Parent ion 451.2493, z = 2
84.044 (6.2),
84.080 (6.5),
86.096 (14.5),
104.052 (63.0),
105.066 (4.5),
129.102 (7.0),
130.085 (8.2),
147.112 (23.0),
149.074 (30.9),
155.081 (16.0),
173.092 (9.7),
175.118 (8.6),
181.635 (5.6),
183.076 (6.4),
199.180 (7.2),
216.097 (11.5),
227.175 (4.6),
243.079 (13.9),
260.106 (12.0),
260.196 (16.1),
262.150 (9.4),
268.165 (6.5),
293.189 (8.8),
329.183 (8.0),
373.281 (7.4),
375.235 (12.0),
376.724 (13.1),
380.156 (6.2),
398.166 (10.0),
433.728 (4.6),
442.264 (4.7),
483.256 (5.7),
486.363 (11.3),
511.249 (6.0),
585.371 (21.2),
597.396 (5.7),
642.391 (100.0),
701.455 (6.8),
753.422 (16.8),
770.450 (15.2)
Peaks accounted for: {"y(1)": 175.118, "y(2)": 262.150, "y(3)": 375.235, "y(5)": 585.371, "y(5)²⁺": 293.189, "y(6)": 642.391, "y(7)": 770.450, "b(2)": 260.106, "y(7)-NH3": 753.422, "y(7)-H2O²⁺": 376.724, "b(2)-NH3": 243.079, "GP internal": 155.081, "II-CO internal": 199.180, "II internal": 227.175, "GPI internal": 268.165, "imm(Q-NH3)": 84.044, "imm(L/I)": 86.096, "imm(M)": 104.052}
Peptide matches:
* MQGPIISR - high, 99%
Error: -1.2 ppm
Intensity explained: 63%
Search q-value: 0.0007
Neutral mass: 900.484 Da

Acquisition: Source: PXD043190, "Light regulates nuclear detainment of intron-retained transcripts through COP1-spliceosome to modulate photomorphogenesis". Source organism: Arabidopsis thaliana. Peptides were generated by digestion with trypsin. Mass spectrometer: Orbitrap Fusion. Fragmentation method: HCD.